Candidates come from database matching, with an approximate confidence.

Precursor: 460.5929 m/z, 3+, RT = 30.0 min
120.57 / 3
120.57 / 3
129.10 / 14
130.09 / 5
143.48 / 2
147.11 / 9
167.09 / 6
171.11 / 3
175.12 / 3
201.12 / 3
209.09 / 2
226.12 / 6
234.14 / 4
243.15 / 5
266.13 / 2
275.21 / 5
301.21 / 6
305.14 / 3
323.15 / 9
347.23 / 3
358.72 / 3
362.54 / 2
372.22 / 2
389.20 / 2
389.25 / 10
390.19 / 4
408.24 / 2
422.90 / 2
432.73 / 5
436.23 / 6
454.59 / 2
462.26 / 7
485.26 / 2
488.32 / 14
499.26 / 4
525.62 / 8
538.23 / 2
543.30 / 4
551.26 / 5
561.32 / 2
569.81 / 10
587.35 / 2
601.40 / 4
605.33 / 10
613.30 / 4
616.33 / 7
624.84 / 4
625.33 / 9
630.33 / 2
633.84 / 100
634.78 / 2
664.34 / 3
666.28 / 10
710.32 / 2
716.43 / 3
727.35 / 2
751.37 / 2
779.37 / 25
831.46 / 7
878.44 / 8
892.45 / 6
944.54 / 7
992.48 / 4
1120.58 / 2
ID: IGAH[+57.0215]IDDIVNKK [fairly confident]
PTMs: carbamidomethylation on H4
Molecular formula: C60H102N18O19
Calculated monoisotopic mass: 1378.7569 Da
Intensity explained: 70%
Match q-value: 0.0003
From protein: Condensin complex subunit dpy-26 (dpy-26, G5EGE9)
Location: 54-65
Species: Caenorhabditis elegans
Residues the ladder does not order: none
Annotation:
147.11 → y1 +K
275.21 → y2 +K
389.25 → y3 +N
488.32 → y4 +V
601.40 → y5 +I
301.21 → y5++
716.43 → y6 +D
358.72 → y6++
831.46 → y7 +D
944.54 → y8 +I
569.81 → y9++ +H[+57.0215]
605.33 → y10++ +A
633.84 → y11++ +G
422.90 → y11+++
171.11 → b2 +IG
436.23 → b4 +AH[+57.0215]
664.34 → b6 +ID
779.37 → b7 +D
390.19 → b7++
892.45 → b8 +I
129.10 → y1-H2O
130.09 → y1-NH3
372.22 → y3-NH3
624.84 → y11-H2O++
625.33 → y11-NH3++
408.24 → a4
751.37 → a7
454.59 → parent-H2O+++
243.15 → int(NK)
266.13 → int(AH[+57.0215])
323.15 → int(GAH[+57.0215])
538.23 → int(H[+57.0215]IDD)

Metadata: The sample is from Caenorhabditis elegans. The protease used was trypsin. Note that the instrument was Orbitrap Ascend.